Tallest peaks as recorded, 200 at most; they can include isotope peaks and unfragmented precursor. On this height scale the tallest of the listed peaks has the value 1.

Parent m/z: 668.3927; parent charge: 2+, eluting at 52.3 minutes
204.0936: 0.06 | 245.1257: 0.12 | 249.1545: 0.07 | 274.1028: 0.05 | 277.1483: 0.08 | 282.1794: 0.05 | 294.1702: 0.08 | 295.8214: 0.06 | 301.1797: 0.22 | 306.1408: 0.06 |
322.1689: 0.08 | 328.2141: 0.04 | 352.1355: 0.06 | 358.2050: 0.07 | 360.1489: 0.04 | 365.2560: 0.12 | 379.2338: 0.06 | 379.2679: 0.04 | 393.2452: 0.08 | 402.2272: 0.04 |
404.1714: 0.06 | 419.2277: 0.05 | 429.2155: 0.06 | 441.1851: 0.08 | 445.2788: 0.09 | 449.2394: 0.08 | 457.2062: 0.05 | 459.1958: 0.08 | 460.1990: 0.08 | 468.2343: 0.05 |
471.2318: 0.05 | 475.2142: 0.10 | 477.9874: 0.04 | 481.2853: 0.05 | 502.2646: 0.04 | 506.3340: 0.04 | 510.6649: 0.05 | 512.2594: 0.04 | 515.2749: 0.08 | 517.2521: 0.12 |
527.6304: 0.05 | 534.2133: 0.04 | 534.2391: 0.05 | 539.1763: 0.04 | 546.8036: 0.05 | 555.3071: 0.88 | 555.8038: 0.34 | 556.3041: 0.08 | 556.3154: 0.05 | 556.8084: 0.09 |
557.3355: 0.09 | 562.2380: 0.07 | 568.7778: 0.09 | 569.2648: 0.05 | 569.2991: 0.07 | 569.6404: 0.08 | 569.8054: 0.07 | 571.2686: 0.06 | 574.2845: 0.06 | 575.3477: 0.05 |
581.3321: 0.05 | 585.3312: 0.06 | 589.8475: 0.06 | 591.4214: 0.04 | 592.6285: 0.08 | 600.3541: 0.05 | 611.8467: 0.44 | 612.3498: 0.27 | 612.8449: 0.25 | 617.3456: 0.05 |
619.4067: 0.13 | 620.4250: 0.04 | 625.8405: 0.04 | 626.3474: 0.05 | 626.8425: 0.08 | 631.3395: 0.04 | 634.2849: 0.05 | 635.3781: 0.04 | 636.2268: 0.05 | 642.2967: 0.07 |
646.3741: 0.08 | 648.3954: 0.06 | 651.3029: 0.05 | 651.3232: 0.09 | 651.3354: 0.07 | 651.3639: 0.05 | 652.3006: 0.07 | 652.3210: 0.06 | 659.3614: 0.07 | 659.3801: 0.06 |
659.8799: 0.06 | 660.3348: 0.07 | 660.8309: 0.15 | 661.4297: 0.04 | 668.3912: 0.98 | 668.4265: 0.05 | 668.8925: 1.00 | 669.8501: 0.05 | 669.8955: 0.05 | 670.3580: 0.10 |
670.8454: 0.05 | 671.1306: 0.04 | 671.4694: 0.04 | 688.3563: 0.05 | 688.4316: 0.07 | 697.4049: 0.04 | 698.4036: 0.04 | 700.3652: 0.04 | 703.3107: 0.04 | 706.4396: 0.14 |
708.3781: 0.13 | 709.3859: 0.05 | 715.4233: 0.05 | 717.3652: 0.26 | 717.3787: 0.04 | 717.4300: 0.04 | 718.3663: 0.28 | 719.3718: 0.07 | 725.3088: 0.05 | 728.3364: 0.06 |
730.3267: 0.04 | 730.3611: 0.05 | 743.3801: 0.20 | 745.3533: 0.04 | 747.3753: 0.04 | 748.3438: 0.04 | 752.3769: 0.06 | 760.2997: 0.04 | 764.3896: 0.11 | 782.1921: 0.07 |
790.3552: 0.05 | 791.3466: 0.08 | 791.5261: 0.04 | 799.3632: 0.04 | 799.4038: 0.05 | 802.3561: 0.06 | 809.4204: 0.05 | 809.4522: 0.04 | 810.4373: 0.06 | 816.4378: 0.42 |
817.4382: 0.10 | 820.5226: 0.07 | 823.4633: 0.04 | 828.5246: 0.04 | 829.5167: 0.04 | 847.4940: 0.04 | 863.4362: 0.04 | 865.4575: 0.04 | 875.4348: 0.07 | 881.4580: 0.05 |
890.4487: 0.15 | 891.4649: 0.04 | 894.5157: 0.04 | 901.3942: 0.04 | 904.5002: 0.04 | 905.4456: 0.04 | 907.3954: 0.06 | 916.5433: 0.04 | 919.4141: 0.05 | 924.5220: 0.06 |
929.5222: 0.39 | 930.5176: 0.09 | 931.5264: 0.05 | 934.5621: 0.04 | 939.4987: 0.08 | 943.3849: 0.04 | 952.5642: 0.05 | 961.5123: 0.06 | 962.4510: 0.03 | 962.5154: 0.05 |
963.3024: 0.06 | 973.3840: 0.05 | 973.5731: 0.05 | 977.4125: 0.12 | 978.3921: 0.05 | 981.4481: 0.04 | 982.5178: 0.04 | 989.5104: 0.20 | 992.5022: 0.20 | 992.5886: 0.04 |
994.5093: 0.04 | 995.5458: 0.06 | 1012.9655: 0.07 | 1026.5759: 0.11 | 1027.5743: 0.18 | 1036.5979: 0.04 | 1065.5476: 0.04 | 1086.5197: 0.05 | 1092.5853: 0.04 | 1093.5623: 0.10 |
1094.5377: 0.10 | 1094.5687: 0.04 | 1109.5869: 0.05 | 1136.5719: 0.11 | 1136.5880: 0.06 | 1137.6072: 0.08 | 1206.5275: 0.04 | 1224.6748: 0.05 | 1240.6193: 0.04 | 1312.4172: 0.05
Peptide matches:
1) ILT(-18.01)PLVSLDTPGK	very likely, 90%
Molecular formula: C62H106N14O18
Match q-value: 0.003
Residues the ladder does not order: P11-K13
Marked peaks: 668.89 parent^2+ iso1, 668.39 parent^2+, 555.31 y11^2+, 611.85 y12^2+, 816.44 y8, 929.52 y9, 555.80 y11^2+ iso1, 612.35 y12^2+ iso1, 717.37 y7, 301.18 y3, 706.44 b7, 619.41 b6, 517.25 y5, 1026.58 y10, 817.44 y8 iso1, 930.52 y9 iso1, 556.81 y11^2+ iso3, 393.25 internal T(-18.01)PLV, 556.30 y11^2+ iso2, 688.43 b7-18, 659.38 parent-18^2+, 659.88 parent-18^2+ iso1, 546.80 y11-17^2+, 1109.59 y11, 931.53 y9 iso2, 799.40 y8-17, 1092.59 y11-17, 916.54 b9-18, 402.23 y4, 934.56 b9

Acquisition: Proteolysis: trypsin. Tandem mass spectra were obtained on timsTOF Pro.